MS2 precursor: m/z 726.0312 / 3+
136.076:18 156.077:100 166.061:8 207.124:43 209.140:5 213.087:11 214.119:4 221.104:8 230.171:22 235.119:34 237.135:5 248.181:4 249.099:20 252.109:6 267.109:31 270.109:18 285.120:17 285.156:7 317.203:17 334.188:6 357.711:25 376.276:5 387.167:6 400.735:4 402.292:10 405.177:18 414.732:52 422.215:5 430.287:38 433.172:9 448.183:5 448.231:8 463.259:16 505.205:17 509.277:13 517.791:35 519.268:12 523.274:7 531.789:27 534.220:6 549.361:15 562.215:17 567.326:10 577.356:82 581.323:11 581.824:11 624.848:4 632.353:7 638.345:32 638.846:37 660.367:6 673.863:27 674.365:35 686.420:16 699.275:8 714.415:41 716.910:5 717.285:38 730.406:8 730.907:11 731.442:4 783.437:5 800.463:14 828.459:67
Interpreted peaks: {"136.076": "imm. Y", "156.077": "y1", "207.124": "PH-CO internal", "209.140": "HV-CO internal", "213.087": "PD internal", "214.119": "VN internal", "230.171": "cleaved tag", "235.119": "PH internal", "237.135": "HV internal", "252.109": "HN internal", "267.109": "y2-H2O", "270.109": "PDG internal", "285.120": "y2", "285.156": "VNA internal", "317.203": "b1", "334.188": "PHV internal", "357.711": "b4++", "402.292": "a2", "414.732": "b5++", "422.215": "HVNA internal", "430.287": "b2", "433.172": "PDGY internal", "448.183": "y3", "448.231": "NPHV internal", "463.259": "b6++", "505.205": "y4", "519.268": "PHVNA internal", "523.274": "b7-NH3++", "531.789": "b7++", "549.361": "a3", "562.215": "PDGYE internal", "577.356": "b3", "581.323": "b8++", "581.824": "b8++ isotope", "632.353": "PHVNAL internal", "638.345": "b9++", "638.846": "b9++ isotope", "673.863": "b10++", "674.365": "b10++ isotope", "686.420": "a4", "699.275": "y6-H2O", "714.415": "b4", "717.285": "y6", "730.406": "b11++", "730.907": "b11++ isotope", "800.463": "a5", "828.459": "b5"}
Candidate sequences:
1. [TMT6plex]-SLFHNPHVNALPDGYEH - near certain
PTMs: a TMT 6/10/11-plex tag on the N-terminus
Chemical formula: C96[13C]4H143N26[15N]O28
Monoisotopic mass: 2175.0700 Da
Error: +0.8 ppm
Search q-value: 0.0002
Source protein: Levy, isoform A (levy, Q9W1N3)
Species: Drosophila melanogaster
Observed mass: 2175.072 Da
Residues whose order the peaks leave open: P12-D13

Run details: The sample was sourced from Drosophila melanogaster. The study asks how the skeletal muscle proteome of Drosophila changes with age, as part of work on the ubiquitin-conjugating enzyme UBE2D/eff in proteostasis. Thoraces from young (1-week) and old (8-week) male w1118 flies (5 biological replicates each) were TMT-labelled, pooled and fractionated, so every run holds all samples. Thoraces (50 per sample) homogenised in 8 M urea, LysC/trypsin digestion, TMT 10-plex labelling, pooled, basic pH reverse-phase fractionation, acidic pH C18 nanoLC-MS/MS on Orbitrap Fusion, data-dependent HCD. Digest: trypsin. The measurements used Orbitrap Fusion as the mass spectrometer and HCD for fragmentation.